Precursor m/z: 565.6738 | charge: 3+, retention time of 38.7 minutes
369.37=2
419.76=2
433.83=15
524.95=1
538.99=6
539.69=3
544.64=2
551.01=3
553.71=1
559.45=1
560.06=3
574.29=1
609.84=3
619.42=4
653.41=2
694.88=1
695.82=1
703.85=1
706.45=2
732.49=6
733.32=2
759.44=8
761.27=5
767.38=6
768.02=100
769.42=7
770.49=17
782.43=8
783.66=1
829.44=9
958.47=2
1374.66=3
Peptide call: [+304.2071]-K[+304.2071]EPIAASTNR, 99%
Explained intensity: 23%
Cleavages seen: 6 of 9
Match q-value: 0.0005
Protein match: Spectrin alpha chain, non-erythrocytic 1 (Sptan1, P16546)
Residues: 803-812
Observed mass: 1694.000 Da
Peaks accounted for: b2++ (433.83) | b4++ (538.99) | parent-H2O+++ (560.06) | b6++ (609.84) | y6 (619.42) | y7 (732.49) | y7 M+1 (733.32) | b9++ (761.27) | y8 (829.44) | y9 (958.47)

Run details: Sample from Mus musculus. Recorded for this sample: material: retina; mixed conditions: nine mouse strains at 4, 12 and 18 months, both sexes, plus pooled carrier channel. Digestion enzyme: trypsin. Acquisition details: instrument Orbitrap Eclipse, fragmentation CID. The fragment scans are low resolution (about ±0.5 m/z).